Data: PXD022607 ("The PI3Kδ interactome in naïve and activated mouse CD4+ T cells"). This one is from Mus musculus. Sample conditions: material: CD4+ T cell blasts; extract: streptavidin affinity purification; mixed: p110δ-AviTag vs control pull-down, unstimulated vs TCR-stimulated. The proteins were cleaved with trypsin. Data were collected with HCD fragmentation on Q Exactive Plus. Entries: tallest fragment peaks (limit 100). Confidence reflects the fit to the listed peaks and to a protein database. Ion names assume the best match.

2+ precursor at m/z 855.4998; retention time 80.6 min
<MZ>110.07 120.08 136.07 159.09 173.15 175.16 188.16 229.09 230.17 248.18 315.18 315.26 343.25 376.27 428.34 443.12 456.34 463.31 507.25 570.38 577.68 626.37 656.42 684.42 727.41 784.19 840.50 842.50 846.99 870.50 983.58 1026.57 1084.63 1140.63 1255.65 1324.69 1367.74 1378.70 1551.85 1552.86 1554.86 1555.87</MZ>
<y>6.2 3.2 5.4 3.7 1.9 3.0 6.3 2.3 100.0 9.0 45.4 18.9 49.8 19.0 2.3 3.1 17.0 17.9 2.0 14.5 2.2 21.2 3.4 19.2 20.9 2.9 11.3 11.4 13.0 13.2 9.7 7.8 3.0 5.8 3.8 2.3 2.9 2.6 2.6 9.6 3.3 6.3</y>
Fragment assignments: 136.07 [immonium Y] | 159.09 [immonium W] | 229.09 [NN internal] | 230.17 [whole tag] | 315.26 [a_1] | 343.25 [b_1] | 376.27 [y_1] | 428.34 [a_2] | 456.34 [b_2] | 463.31 [y_2] | 570.38 [b_3] | 626.37 [y_3] | 656.42 [a_4] | 684.42 [b_4] | 727.41 [y_4] | 840.50 [y_5] | 842.50 [a_5] | 846.99 [parent-NH3^2+] | 870.50 [b_5] | 983.58 [b_6] | 1026.57 [y_6] | 1084.63 [b_7] | 1140.63 [y_7] | 1367.74 [y_9]
Plausible peptides:
- [+229.1629]-LLNNWLTYSK[+229.1629] [99%]
PTMs: a TMT 6/10/11-plex tag on the N-terminus and a TMT 6/10/11-plex tag on K10
Chemical formula: C75[13C]8H130N16[15N]2O20
Theoretical neutral mass: 1708.9918 Da
Precursor mass error: -3.9 ppm
Intensity explained: 77%
Species: Mus musculus
Precursor neutral mass: 1708.985 Da
Order taken from the database: none